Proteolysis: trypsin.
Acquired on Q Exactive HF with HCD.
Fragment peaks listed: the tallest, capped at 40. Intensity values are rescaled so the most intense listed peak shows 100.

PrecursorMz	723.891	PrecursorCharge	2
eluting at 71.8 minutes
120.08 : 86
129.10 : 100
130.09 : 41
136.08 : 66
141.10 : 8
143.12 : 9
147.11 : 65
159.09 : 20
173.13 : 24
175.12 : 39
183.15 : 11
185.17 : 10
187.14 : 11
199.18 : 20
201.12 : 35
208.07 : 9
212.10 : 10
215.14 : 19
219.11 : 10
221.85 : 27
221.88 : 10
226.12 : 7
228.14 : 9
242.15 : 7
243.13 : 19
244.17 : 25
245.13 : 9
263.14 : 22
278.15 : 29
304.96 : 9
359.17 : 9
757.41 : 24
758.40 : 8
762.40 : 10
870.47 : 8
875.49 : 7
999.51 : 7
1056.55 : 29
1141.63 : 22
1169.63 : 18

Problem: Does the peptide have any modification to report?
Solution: None to report.

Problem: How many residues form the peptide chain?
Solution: Residues: 12.

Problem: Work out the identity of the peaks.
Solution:
- 129.10: y1-H2O
- 147.11: y1
- 130.09: y1-NH3
- 1056.55: b9
- 278.15: y2
- 757.41: b6
- 1141.63: a10
- 1169.63: b10
- 359.17: internal-MVQ
- 870.47: b7
- 999.51: b8

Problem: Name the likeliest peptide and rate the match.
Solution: RELMVQLEGLMK, 99%

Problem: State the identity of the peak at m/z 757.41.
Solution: m/z 757.41 represents b6, namely the first 6 residues (RELMVQ), charge 1+.

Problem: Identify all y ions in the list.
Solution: y1 and y2.